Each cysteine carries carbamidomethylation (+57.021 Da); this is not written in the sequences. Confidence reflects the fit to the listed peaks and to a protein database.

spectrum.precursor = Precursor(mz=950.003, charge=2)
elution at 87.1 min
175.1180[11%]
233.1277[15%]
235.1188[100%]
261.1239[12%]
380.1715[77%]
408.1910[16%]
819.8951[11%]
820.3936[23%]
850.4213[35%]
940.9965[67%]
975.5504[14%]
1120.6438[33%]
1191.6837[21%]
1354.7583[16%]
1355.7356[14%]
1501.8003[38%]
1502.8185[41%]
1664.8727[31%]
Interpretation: HPYFYAPELLFFAKR
Reliability: probable
Mods: none | Molecular formula: C96H131N21O20 | Theoretical neutral mass: 1897.9879 Da | Share of listed intensity explained: 73% | Bond coverage: 5 of 14 | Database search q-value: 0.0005 | Protein's organism: Homo sapiens | Precursor neutral mass: 1897.991 Da
Ions assigned:
- y1+, 175.1180
- int(PY-CO), 233.1277
- b2+, 235.1188
- int(PY), 261.1239
- b3-H2O+, 380.1715
- int(PYF), 408.1910
- prec-H2O++, 940.9965
- y9+, 1120.6438
- y10+, 1191.6837
- y12+, 1501.8003
- y13+, 1664.8727

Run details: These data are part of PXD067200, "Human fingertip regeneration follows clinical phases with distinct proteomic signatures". The origin of the sample is Homo sapiens. Experimental condition: material: wound fluid; clinical group: fingertip amputation wound; treatment: silicone finger cap. Digested with trypsin. Acquisition was done on Q Exactive HF.